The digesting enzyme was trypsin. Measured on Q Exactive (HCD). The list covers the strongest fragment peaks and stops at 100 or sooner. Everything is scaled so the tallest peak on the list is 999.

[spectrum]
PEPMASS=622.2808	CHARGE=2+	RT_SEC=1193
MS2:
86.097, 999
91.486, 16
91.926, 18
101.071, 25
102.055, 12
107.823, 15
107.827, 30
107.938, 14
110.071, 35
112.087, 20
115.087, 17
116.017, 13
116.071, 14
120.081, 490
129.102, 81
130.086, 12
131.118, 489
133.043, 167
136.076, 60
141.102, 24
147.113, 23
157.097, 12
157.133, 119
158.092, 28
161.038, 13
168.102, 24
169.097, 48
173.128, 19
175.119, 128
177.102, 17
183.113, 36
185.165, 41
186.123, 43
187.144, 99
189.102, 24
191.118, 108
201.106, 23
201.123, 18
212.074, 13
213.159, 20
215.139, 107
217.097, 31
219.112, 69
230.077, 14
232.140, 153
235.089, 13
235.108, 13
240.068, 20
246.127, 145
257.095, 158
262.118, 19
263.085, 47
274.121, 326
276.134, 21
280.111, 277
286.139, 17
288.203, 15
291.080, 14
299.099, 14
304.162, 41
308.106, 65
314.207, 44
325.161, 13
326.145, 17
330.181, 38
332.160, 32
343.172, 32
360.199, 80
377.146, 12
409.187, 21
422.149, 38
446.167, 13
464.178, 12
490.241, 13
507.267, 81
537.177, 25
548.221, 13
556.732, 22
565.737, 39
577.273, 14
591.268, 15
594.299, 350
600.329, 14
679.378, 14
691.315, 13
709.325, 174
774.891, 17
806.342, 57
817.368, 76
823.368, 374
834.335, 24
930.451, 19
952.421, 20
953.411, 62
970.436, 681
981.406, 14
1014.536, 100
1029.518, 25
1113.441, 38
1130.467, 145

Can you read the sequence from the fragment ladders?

The precursor, m/z 622.2808 with charge state 2+, has neutral mass 1242.547 Da.

Stepping through the y ions from the C-terminus, beginning from water plus a proton (19.018):
y1 175.119: +156.101 = R
y2 232.140: +57.021 = G
y3 360.199: +128.059 = Q
y4 507.267: +147.068 = F
y5 594.299: +87.032 = S
y6 709.325: +115.026 = D
y7 823.368: +114.043 = N
y8 970.436: +147.068 = F
y9 1130.467: +160.031 = C(+57.02)
MH+ minus the last y ion: 113.09 = L/I

Answer: the peptide is IC(+57.02)FNDSFQGR, with calculated mass 1242.545 Da. Caveat: nothing in these steps tells L from I.

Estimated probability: 99%
Ion assignments:
| m/z | ion |
|---|---|
| 86.097 | imm(L/I) |
| 101.071 | imm(Q) |
| 112.087 | imm(R-NH3) |
| 120.081 | imm(F) |
| 133.043 | imm(C(cam)) |
| 158.092 | y1-NH3 |
| 175.119 | y1 |
| 217.097 | internal-SF-H2O |
| 230.077 | internal-ND |
| 232.140 | y2 |
| 235.108 | internal-SF |
| 246.127 | a2 |
| 262.118 | internal-FN |
| 274.121 | b2 |
| 276.134 | internal-FQ |
| 280.111 | internal-C(+57.02)F-CO |
| 308.106 | internal-C(+57.02)F |
| 343.172 | y3-NH3 |
| 360.199 | y3 |
| 377.146 | internal-FND |
| 422.149 | internal-C(+57.02)FN |
| 464.178 | internal-FNDS |
| 490.241 | y4-NH3 |
| 507.267 | y4 |
| 537.177 | internal-C(+57.02)FND |
| 556.732 | y9-H2O++ |
| 565.737 | y9++ |
| 577.273 | y5-NH3 |
| 594.299 | y5 |
| 691.315 | y6-H2O |
| 709.325 | y6 |
| 806.342 | y7-NH3 |
| 823.368 | y7 |
| 952.421 | y8-H2O |
| 953.411 | y8-NH3 |
| 970.436 | y8 |
| 1113.441 | y9-NH3 |
| 1130.467 | y9 |